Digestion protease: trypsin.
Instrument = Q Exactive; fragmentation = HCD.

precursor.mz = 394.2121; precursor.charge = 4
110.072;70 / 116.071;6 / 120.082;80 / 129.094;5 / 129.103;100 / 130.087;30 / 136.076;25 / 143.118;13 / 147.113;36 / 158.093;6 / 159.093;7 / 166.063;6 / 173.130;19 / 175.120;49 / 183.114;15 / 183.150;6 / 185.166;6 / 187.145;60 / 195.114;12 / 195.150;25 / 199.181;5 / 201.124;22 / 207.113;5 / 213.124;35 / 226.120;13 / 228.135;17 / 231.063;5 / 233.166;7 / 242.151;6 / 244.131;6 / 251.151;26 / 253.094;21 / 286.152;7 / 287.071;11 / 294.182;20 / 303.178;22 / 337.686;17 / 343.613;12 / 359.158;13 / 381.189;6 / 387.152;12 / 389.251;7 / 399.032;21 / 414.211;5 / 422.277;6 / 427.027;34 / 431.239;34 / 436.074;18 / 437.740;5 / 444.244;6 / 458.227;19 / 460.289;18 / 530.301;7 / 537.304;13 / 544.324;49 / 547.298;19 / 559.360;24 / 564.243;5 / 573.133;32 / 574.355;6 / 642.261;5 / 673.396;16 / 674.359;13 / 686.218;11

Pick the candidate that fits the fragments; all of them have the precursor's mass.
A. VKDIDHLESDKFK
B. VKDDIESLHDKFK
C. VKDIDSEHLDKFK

(B)

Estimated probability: 0.99
Assignments:
110.072 → immonium H
120.082 → immonium F
129.103 → y1-H2O
130.087 → y1-NH3
147.113 → y1
294.182 → y2
337.686 → y5++
359.158 → KDD internal
381.189 → HDK internal
422.277 → y3
437.740 → y7++
458.227 → b4
537.304 → y4
674.359 → y5